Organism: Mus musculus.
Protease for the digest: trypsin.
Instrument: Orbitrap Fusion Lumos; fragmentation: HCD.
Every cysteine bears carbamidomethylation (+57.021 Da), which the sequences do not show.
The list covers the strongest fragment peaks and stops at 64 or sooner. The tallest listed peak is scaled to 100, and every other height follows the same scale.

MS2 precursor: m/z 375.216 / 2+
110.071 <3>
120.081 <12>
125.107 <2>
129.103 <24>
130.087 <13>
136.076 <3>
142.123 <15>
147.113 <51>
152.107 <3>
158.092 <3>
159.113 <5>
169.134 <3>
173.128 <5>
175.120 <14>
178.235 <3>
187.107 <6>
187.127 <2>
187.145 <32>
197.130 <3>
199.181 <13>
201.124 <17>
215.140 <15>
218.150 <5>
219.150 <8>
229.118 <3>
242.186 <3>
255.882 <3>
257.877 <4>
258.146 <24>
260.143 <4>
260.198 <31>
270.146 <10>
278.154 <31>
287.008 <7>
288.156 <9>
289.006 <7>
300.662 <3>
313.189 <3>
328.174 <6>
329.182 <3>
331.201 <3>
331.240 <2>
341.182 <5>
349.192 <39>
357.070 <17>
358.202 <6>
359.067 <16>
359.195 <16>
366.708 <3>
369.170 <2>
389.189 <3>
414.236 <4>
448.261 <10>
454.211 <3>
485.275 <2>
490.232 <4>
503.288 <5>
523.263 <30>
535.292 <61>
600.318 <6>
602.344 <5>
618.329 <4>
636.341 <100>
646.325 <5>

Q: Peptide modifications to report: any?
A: No modification to report.

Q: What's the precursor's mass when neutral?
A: 748.417 Da [(m/z − 1.00728) × 2].

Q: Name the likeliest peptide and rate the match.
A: ITSVAMK (secure, 99%)

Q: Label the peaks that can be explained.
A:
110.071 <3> n/a
120.081 <12> n/a
125.107 <2> n/a
129.103 <24> y1-H2O
130.087 <13> y1-NH3
136.076 <3> n/a
142.123 <15> n/a
147.113 <51> y1
152.107 <3> n/a
158.092 <3> n/a
159.113 <5> int. SV-CO
169.134 <3> n/a
173.128 <5> n/a
175.120 <14> n/a
178.235 <3> n/a
187.107 <6> int. SV
187.127 <2> n/a
187.145 <32> a2
197.130 <3> b2-H2O
199.181 <13> n/a
201.124 <17> n/a
215.140 <15> b2
218.150 <5> n/a
219.150 <8> n/a
229.118 <3> n/a
242.186 <3> n/a
255.882 <3> n/a
257.877 <4> n/a
258.146 <24> int. SVA
260.143 <4> y2-H2O
260.198 <31> n/a
270.146 <10> int. TSV-H2O
278.154 <31> y2
287.008 <7> n/a
288.156 <9> int. TSV
289.006 <7> n/a
300.662 <3> n/a
313.189 <3> n/a
328.174 <6> n/a
329.182 <3> n/a
331.201 <3> n/a
331.240 <2> n/a
341.182 <5> n/a
349.192 <39> y3
357.070 <17> n/a
358.202 <6> n/a
359.067 <16> n/a
359.195 <16> int. TSVA
366.708 <3> n/a
369.170 <2> n/a
389.189 <3> int. SVAM
414.236 <4> n/a
448.261 <10> y4
454.211 <3> n/a
485.275 <2> n/a
490.232 <4> n/a
503.288 <5> n/a
523.263 <30> n/a
535.292 <61> y5
600.318 <6> n/a
602.344 <5> n/a
618.329 <4> y6-H2O
636.341 <100> y6
646.325 <5> n/a

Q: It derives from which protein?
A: Extracellular serine/threonine protein kinase FAM20C (Fam20c, Q5MJS3), residues 253 to 259.

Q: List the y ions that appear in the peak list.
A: y1, y2, y3, y4, y5 and y6.